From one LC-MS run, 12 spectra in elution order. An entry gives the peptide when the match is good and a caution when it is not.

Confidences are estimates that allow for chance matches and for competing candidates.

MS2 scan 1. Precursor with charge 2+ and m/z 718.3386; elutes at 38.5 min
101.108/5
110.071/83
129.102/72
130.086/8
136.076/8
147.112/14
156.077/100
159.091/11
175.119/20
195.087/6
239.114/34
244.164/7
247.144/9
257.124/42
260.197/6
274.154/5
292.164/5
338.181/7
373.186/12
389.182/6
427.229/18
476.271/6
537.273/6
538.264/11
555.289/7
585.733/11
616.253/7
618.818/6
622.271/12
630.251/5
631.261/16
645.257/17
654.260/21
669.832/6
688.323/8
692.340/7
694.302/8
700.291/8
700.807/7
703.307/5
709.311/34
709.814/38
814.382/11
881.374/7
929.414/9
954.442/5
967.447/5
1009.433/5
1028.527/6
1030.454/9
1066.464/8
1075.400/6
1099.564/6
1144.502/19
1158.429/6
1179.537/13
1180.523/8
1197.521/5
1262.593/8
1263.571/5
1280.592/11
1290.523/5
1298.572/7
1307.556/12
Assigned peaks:
| m/z | ion |
|---|---|
| 101.108 | a1 |
| 110.071 | immonium H |
| 136.076 | immonium Y |
| 156.077 | y1 |
| 239.114 | y2-H2O |
| 257.124 | y2 |
| 274.154 | b2-H2O |
| 292.164 | b2 |
| 389.182 | b3-NH3 |
| 427.229 | y4 |
| 537.273 | y5-H2O |
| 538.264 | y5-NH3 |
| 555.289 | y5 |
| 622.271 | b5 |
| 709.814 | precursor-NH3^2+ |
| 814.382 | y7 |
| 881.374 | b7 |
| 929.414 | y8 |
| 1009.433 | b8 |
| 1030.454 | y9 |
| 1066.464 | b9 |
| 1144.502 | y10 |
| 1179.537 | b10 |
| 1262.593 | b11-H2O |
| 1263.571 | b11-NH3 |
| 1280.592 | b11 |
| 1290.523 | y11-NH3 |
| 1307.556 | y11 |
Assignment: KYNTDC(cam)VQGLTH
Confidence: very high, 99%
Elemental formula: C60H94N18O21S
Intensity explained: 56%

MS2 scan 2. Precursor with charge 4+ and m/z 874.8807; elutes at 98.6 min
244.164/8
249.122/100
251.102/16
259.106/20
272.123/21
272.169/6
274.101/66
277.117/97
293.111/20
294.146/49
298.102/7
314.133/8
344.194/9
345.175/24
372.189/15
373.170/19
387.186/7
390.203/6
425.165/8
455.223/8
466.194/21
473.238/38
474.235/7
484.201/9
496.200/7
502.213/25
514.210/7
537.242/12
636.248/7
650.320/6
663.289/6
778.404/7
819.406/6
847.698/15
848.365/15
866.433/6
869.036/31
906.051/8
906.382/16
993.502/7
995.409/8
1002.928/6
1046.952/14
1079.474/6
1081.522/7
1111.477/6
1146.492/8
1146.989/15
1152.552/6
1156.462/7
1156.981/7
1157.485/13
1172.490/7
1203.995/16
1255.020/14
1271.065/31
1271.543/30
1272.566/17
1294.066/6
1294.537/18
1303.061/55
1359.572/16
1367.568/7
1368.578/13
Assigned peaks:
| m/z | ion |
|---|---|
| 249.122 | a2 |
| 259.106 | b2-H2O |
| 272.123 | int. GDV |
| 274.101 | int. TGD |
| 277.117 | b2 |
| 294.146 | y2 |
| 314.133 | int. PTD |
| 345.175 | y3-CH4SO |
| 372.189 | b3-H2O |
| 373.170 | int. EDK |
| 387.186 | int. ITGD |
| 390.203 | b3 |
| 466.194 | y4 |
| 473.238 | b4-H2O |
| 502.213 | int. EEDK |
| 514.210 | int. PTDAE |
| 537.242 | y5 |
| 650.320 | y6 |
| 663.289 | b6 |
| 778.404 | y7 |
| 869.036 | y23^3+ |
| 1002.928 | y17^2+ |
| 1146.492 | y20^2+ |
| 1146.989 | y20^2+ M+1 |
| 1203.995 | y21^2+ |
| 1294.066 | y23-H2O^2+ |
| 1294.537 | y23-NH3^2+ |
| 1303.061 | y23^2+ |
| 1359.572 | b24^2+ |
| 1367.568 | y24^2+ |
Assignment: EFITGDVEPTDAESAWHSENEEEDKLAGDM(ox)K selected as M+1
Confidence: high, 90%
Elemental formula: C147H219N37O60S
Intensity explained: 66%

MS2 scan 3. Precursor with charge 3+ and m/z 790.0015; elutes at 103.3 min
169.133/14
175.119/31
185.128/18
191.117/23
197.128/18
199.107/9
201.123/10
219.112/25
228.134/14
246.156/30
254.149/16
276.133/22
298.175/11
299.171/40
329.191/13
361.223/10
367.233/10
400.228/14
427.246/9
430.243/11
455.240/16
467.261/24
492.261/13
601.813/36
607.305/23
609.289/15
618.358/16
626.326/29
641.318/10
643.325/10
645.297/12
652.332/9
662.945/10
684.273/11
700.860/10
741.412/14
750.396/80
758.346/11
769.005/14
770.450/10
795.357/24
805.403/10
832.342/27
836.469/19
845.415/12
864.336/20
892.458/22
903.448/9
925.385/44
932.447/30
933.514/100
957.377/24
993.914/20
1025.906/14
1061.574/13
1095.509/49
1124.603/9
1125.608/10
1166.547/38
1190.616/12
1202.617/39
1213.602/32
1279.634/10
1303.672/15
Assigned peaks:
| m/z | ion |
|---|---|
| 175.119 | y1 |
| 191.117 | a2 |
| 219.112 | b2 |
| 246.156 | y2 |
| 427.246 | a4 |
| 455.240 | b4 |
| 609.289 | y5 |
| 641.318 | b5 |
| 684.273 | y17^3+ |
| 795.357 | y7 |
| 832.342 | y15-CH4SO^2+ |
| 864.336 | y15^2+ |
| 903.448 | b7 |
| 925.385 | y16-CH4SO^2+ |
| 957.377 | y16^2+ |
| 993.914 | y17-CH4SO^2+ |
| 1025.906 | y17^2+ |
Assignment: AFVHWYVGEGM(ox)EEGEFSEAR plus a sodium ion in place of a proton (+21.982 Da), site not determined
Confidence: low, 40%

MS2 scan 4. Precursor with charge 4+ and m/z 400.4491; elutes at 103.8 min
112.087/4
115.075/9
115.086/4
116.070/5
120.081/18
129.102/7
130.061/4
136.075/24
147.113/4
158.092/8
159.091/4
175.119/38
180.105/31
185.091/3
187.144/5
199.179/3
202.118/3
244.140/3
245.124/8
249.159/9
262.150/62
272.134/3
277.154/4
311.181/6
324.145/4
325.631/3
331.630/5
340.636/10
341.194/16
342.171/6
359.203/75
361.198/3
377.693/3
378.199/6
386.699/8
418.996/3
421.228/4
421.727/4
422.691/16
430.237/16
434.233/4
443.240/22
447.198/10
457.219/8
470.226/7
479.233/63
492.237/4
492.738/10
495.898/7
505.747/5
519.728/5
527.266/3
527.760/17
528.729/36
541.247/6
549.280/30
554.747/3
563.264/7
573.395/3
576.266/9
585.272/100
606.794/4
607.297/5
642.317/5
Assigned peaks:
| m/z | ion |
|---|---|
| 112.087 | immonium R-NH3 |
| 136.075 | immonium Y |
| 158.092 | y1-NH3 |
| 175.119 | y1 |
| 180.105 | y3^2+ |
| 244.140 | y2-H2O |
| 245.124 | y2-NH3 |
| 249.159 | a2 |
| 262.150 | y2 |
| 277.154 | b2 |
| 341.194 | y3-H2O |
| 342.171 | y3-NH3 |
| 359.203 | y3 |
| 378.199 | b3 |
| 430.237 | y4 |
| 554.747 | y10^2+ |
| 642.317 | y6 |
Assignment: LYTLVLTDPDAPSR plus a calcium ion in place of two protons (+37.947 Da), site not determined
Confidence: high, 90%

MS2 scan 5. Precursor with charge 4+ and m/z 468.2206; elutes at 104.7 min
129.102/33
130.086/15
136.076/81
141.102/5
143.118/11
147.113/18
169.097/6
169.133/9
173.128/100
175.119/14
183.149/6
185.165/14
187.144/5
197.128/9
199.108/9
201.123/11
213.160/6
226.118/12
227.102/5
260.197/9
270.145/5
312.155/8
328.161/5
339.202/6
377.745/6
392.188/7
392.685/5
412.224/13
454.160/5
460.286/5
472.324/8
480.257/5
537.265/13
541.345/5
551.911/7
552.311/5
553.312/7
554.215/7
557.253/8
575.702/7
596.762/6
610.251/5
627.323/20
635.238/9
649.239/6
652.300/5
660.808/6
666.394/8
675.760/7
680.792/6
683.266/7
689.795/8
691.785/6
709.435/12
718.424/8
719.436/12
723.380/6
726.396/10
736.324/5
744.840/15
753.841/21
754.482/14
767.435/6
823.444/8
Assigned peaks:
| m/z | ion |
|---|---|
| 129.102 | y1-H2O |
| 130.086 | y1-NH3 |
| 136.076 | immonium Y |
| 147.113 | y1 |
| 173.128 | a2 |
| 187.144 | y3^2+ |
| 201.123 | b2 |
| 260.197 | y2 |
| 554.215 | b9^2+ |
| 557.253 | y13^3+ |
| 596.762 | y9^2+ |
| 652.300 | y10-NH3^2+ |
| 660.808 | y10^2+ |
| 675.760 | b11^2+ |
| 744.840 | y12-H2O^2+ |
| 753.841 | y12^2+ |
Assignment: SIYGEKFEDENFILK with a calcium ion in place of two protons (+37.947 Da) (unlocalised)
Confidence: high, 90%

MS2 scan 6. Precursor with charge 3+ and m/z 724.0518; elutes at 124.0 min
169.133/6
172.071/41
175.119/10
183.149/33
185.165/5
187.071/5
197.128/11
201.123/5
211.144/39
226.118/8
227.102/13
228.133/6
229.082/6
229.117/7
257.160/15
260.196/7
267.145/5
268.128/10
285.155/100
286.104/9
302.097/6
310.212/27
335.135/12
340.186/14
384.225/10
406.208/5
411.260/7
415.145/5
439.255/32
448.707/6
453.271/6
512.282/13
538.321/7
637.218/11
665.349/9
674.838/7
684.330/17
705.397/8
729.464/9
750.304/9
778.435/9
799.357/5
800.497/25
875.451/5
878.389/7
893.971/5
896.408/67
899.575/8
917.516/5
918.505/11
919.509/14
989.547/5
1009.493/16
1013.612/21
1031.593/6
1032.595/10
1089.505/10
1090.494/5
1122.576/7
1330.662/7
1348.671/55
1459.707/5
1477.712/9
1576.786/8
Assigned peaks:
| m/z | ion |
|---|---|
| 169.133 | int. VP-CO |
| 172.071 | b2 |
| 183.149 | int. PI-CO |
| 197.128 | int. VP |
| 201.123 | int. VE-CO |
| 211.144 | int. PI |
| 227.102 | int. EP |
| 229.117 | int. VE |
| 257.160 | a3 |
| 260.196 | y2 |
| 267.145 | b3-H2O |
| 268.128 | b3-NH3 |
| 285.155 | b3 |
| 310.212 | int. IVP |
| 340.186 | int. PEI |
| 384.225 | b4 |
| 439.255 | int. PIVE |
| 448.707 | y8^2+ |
| 453.271 | int. PEIL |
| 512.282 | y4 |
| 637.218 | int. PDGDHD |
| 665.349 | int. PIVEPE |
| 674.838 | y12^2+ |
| 684.330 | y6 |
| 799.357 | y7 |
| 896.408 | y8 |
| 1009.493 | y9 |
| 1122.576 | y10 |
| 1330.662 | y12-H2O |
| 1348.671 | y12 |
| 1459.707 | y13-H2O |
| 1477.712 | y13 |
| 1576.786 | y14 |
Assignment: NGIVPIVEPEILPDGDHDLK
Confidence: very high, 99%
Elemental formula: C97H156N24O32
Intensity explained: 71%

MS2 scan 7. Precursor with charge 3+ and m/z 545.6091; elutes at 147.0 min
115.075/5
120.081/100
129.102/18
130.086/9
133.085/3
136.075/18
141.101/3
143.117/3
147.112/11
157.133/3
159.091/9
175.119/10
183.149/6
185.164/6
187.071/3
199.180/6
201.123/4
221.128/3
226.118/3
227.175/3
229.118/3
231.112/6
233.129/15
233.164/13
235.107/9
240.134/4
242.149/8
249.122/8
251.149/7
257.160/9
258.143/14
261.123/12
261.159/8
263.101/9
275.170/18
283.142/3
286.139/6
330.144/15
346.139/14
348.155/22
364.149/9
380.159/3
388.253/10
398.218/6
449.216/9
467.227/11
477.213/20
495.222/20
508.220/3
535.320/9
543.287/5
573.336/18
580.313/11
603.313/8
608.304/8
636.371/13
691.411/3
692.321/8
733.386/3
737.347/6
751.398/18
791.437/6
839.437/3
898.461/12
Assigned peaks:
| m/z | ion |
|---|---|
| 120.081 | immonium F |
| 129.102 | y1-H2O |
| 130.086 | y1-NH3 |
| 136.075 | immonium Y |
| 147.112 | y1 |
| 221.128 | int. TF-CO |
| 231.112 | int. TF-H2O |
| 233.129 | a2 |
| 233.164 | int. FI-CO |
| 235.107 | int. SF |
| 242.149 | int. IQ |
| 249.122 | int. TF |
| 257.160 | y2-H2O |
| 258.143 | y2-NH3 |
| 261.123 | b2 |
| 261.159 | int. FI |
| 263.101 | int. FD |
| 275.170 | y2 |
| 330.144 | b3-H2O |
| 346.139 | int. FDT-H2O |
| 348.155 | b3 |
| 364.149 | int. FDT |
| 388.253 | y3 |
| 467.227 | a4 |
| 477.213 | b4-H2O |
| 495.222 | b4 |
| 535.320 | y4 |
| 580.313 | a5 |
| 608.304 | b5 |
| 636.371 | y5 |
| 733.386 | y6-H2O |
| 737.347 | b6 |
| 751.398 | y6 |
| 898.461 | y7 |
Assignment: PYSFIEFDTFIQK
Confidence: very high, 99%
Elemental formula: C80H111N15O22
Intensity explained: 75%

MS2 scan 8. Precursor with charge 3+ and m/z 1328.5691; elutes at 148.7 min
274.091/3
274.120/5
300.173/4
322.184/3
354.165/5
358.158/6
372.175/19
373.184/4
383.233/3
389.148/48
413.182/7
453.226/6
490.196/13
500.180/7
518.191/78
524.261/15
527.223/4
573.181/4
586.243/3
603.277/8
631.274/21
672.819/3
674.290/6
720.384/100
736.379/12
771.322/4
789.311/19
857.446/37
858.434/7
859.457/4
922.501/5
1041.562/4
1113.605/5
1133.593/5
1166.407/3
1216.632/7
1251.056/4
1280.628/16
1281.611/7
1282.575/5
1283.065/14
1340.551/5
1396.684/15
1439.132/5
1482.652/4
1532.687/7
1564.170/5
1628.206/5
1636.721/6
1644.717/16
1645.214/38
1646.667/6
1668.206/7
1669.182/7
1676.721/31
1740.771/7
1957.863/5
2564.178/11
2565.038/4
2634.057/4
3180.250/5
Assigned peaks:
| m/z | ion |
|---|---|
| 322.184 | y2 |
| 354.165 | int. EEL-H2O |
| 358.158 | int. VEE |
| 372.175 | int. EEL |
| 389.148 | b3 |
| 413.182 | int. PEW |
| 453.226 | y3 |
| 490.196 | a4 |
| 500.180 | b4-H2O |
| 518.191 | b4 |
| 524.261 | y4 |
| 527.223 | int. PEWN |
| 603.277 | a5 |
| 631.274 | b5 |
| 674.290 | int. PEWNF |
| 720.384 | y6 |
| 857.446 | y7 |
| 1133.593 | y9 |
| 1216.632 | y10-CH4SO |
| 1280.628 | y10 |
| 1282.575 | y23^2+ |
| 1628.206 | y28^2+ |
| 1644.717 | y29-CH4SO^2+ |
| 1645.214 | y29-CH4SO^2+ M+1 |
| 1668.206 | y29-NH3^2+ |
| 1676.721 | y29^2+ |
| 1740.771 | y15 |
Assignment: C(cam)VEELPEWNFDGSSTFQSEGSNSDM(ox)YLHPVAMFR selected as M+1
Confidence: moderate, 70%
Alternative assignments: C(cam)VEELPEWNFDGSSTFQ(deam)SEGSNSDM(ox)YLHPVAMFR, very low, 5%; C(cam)VEELPEWNFDGSSTFQSEGSN(deam)SDM(ox)YLHPVAMFR, very low, 5%

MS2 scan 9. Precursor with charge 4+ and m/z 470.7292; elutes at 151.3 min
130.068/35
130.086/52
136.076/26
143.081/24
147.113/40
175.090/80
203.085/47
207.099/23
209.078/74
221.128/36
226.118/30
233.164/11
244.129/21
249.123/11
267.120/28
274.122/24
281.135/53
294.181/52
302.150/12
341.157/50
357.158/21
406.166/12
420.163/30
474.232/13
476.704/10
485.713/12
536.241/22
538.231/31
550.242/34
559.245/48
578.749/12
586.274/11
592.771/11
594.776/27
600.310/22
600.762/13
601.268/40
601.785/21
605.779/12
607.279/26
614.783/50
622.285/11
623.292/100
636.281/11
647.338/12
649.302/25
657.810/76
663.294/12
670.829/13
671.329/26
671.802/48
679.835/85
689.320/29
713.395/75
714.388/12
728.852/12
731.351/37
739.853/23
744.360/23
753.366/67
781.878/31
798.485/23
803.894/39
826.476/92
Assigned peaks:
| m/z | ion |
|---|---|
| 130.086 | y1-NH3 |
| 147.113 | y1 |
| 175.090 | a2 |
| 203.085 | b2 |
| 226.118 | int. AAT-H2O |
| 244.129 | int. AAT |
| 274.122 | b3 |
| 294.181 | y2 |
| 357.158 | b4-H2O |
| 586.274 | y10-NH3^2+ |
| 594.776 | y10^2+ |
| 614.783 | y11-NH3^2+ |
| 623.292 | y11^2+ |
| 670.829 | y12-H2O^2+ |
| 679.835 | y12^2+ |
| 744.360 | y13-H2O^2+ |
| 753.366 | y13^2+ |
| 803.894 | y14^2+ |
Assignment: MAATFIGNSTAIQELFK, carrying a calcium ion in place of two protons (+37.947 Da) at an undetermined site
Confidence: high, 90%

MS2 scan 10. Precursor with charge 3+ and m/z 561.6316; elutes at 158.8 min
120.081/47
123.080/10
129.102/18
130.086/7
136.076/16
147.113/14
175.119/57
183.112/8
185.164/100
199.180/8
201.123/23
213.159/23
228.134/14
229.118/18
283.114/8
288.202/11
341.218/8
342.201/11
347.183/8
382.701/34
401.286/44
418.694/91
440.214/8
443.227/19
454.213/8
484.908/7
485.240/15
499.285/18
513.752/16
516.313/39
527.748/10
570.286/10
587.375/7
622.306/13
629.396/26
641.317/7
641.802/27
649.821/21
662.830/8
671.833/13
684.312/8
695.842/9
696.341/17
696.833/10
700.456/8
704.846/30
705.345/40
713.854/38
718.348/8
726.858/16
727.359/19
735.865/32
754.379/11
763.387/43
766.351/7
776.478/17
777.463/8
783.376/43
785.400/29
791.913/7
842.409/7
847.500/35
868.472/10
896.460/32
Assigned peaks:
| m/z | ion |
|---|---|
| 120.081 | immonium F |
| 175.119 | y1 |
| 183.112 | int. VT-H2O |
| 185.164 | a2 |
| 201.123 | int. VT |
| 213.159 | b2 |
| 228.134 | int. VQ |
| 229.118 | int. LD |
| 288.202 | y2 |
| 341.218 | b3 |
| 342.201 | int. LDL |
| 401.286 | y3 |
| 499.285 | y4-NH3 |
| 516.313 | y4 |
| 527.748 | y9-NH3^2+ |
| 622.306 | y11^2+ |
| 629.396 | y5 |
| 662.830 | y12-H2O^2+ |
| 671.833 | y12^2+ |
| 726.858 | y13-H2O^2+ |
| 727.359 | y13-NH3^2+ |
| 735.865 | y13^2+ |
| 785.400 | y14^2+ |
| 847.500 | y7 |
Assignment: IVQVTAADAFLDLIR and a calcium ion in place of two protons (+37.947 Da), position not fixed by the fragments
Confidence: high, 90%

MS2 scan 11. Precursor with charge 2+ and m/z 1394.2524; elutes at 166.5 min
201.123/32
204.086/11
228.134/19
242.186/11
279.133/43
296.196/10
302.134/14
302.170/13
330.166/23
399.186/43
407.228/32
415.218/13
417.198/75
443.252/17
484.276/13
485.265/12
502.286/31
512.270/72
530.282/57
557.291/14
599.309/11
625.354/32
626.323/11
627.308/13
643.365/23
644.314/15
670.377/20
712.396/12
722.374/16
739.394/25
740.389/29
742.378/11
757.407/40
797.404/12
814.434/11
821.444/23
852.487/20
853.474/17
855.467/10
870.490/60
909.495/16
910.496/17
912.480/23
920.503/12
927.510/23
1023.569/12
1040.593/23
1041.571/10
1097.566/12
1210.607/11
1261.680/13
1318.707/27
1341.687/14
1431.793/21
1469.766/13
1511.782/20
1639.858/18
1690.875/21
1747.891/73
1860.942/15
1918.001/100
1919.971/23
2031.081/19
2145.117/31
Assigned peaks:
| m/z | ion |
|---|---|
| 201.123 | b2 |
| 228.134 | int. IN |
| 242.186 | int. LK |
| 279.133 | y2 |
| 302.134 | int. TEA |
| 302.170 | b3 |
| 330.166 | int. ITD |
| 399.186 | b4-H2O |
| 407.228 | y3 |
| 415.218 | int. TEAL |
| 417.198 | b4 |
| 443.252 | int. ITDI |
| 502.286 | a5 |
| 512.270 | b5-H2O |
| 530.282 | b5 |
| 625.354 | b6-H2O |
| 643.365 | b6 |
| 739.394 | b7-H2O |
| 740.389 | b7-NH3 |
| 757.407 | b7 |
| 821.444 | y7 |
| 852.487 | b8-H2O |
| 853.474 | b8-NH3 |
| 870.490 | b8 |
| 909.495 | b9-H2O |
| 910.496 | b9-NH3 |
| 920.503 | y8 |
| 927.510 | b9 |
| 1023.569 | b10-NH3 |
| 1040.593 | b10 |
| 1261.680 | y11 |
| 1318.707 | y12 |
| 1431.793 | y13 |
| 1469.766 | b15 |
| 1690.875 | y16 |
| 1747.891 | y17 |
| 1918.001 | y19 |
| 2031.081 | y20 |
| 2145.117 | y21 |
Assignment: SITDIINIGIGGSDLGPLMVTEALKPY
Confidence: very high, 99%
Elemental formula: C125H207N29O40S
Intensity explained: 77%

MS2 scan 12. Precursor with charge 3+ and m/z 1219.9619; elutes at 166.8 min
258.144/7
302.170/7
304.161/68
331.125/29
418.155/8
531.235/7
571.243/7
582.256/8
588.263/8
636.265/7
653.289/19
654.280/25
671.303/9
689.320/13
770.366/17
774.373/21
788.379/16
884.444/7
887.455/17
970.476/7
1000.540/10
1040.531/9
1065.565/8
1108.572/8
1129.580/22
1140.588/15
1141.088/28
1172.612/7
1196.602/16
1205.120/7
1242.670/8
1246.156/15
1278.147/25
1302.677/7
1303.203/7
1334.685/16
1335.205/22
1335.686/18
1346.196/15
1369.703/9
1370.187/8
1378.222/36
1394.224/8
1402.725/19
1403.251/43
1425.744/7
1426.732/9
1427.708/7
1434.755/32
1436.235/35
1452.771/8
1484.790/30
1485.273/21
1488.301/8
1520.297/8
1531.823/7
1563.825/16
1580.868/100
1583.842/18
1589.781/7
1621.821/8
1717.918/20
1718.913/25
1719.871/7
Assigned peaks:
| m/z | ion |
|---|---|
| 258.144 | int. SAV |
| 302.170 | b3 |
| 304.161 | y2 |
| 331.125 | int. TND |
| 418.155 | int. TNDS |
| 531.235 | b5 |
| 671.303 | b7-H2O |
| 689.320 | b7 |
| 770.366 | b8-H2O |
| 774.373 | y6 |
| 788.379 | b8 |
| 884.444 | b9-NH3 |
| 887.455 | y7 |
| 970.476 | b10-H2O |
| 1000.540 | y8 |
| 1040.531 | y17^2+ |
| 1129.580 | y9 |
| 1140.588 | y19^2+ |
| 1141.088 | y19^2+ M+1 |
| 1242.670 | y10 |
| 1246.156 | y21-CH4SO^2+ |
| 1278.147 | y21^2+ |
| 1334.685 | y22^2+ |
| 1369.703 | y23-NH3^2+ |
| 1378.222 | y23^2+ |
| 1425.744 | y24-H2O^2+ |
| 1434.755 | y24^2+ |
| 1563.825 | y13-NH3 |
| 1580.868 | y13 |
| 1717.918 | y14 |
| 1718.913 | y14 M+1 |
| 1719.871 | y30-NH3^2+ |
Assignment: SITNDSAVLSLFQSINTM(ox)HPQLLELLNQLDER selected as M+2
Confidence: very high, 99%
Elemental formula: C158H259N43O54S
Intensity explained: 60%

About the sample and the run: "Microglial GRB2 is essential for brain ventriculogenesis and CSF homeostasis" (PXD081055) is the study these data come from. Source organism: Mus musculus. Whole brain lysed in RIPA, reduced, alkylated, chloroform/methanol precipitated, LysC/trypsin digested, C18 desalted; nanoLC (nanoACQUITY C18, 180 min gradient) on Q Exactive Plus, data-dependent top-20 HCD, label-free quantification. Sample details: material: whole brain; genotype: wild type (Grb2 fl/fl control). Proteins were cut into peptides with trypsin. The instrument in this experiment was Q Exactive Plus; ions were fragmented by HCD.